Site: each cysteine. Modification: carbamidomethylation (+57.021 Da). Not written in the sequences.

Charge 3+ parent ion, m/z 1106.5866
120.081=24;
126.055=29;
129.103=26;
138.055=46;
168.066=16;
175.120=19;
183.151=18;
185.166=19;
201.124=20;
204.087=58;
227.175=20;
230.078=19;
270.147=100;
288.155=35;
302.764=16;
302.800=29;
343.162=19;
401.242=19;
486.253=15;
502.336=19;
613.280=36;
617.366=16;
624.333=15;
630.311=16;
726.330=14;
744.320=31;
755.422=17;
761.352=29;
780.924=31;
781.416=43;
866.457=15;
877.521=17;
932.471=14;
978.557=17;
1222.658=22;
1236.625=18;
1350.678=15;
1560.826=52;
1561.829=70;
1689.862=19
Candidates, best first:
1) SSLLDNMIGVGDTVLLEPLNEETFIDNLKK	90%
PTMs: none
Precursor mass error: +8.1 ppm
Explained intensity: 64%
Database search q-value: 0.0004
Organism: Rattus norvegicus
Order taken from the database: S1-L3, D5-N6, G9-L16, P18-L19, F24-I25, N27-K30
Peak identities:
mz,ion
120.081,imm. F
129.103,y1-H2O
201.124,int. SL
227.175,int. LL
230.078,int. DN
270.147,b3-H2O
288.155,b3
343.162,int. LDN
401.242,b4
502.336,y4
613.280,b6-NH3
617.366,y5
630.311,b6
744.320,b7-NH3
761.352,b7
780.924,y13^2
877.521,y7
978.557,y8
1222.658,y22^2
1236.625,y10
1350.678,y11
1560.826,y13
1561.829,y13 iso1
1689.862,y14

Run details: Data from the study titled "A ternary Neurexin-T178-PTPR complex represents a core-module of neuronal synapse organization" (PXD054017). Species in the dataset: Mus musculus and Rattus norvegicus. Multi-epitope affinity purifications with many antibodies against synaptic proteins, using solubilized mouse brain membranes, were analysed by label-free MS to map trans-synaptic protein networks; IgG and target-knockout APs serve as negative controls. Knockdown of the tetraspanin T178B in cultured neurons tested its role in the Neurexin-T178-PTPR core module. Proteolysis: trypsin. The peptide ions were fragmented by HCD.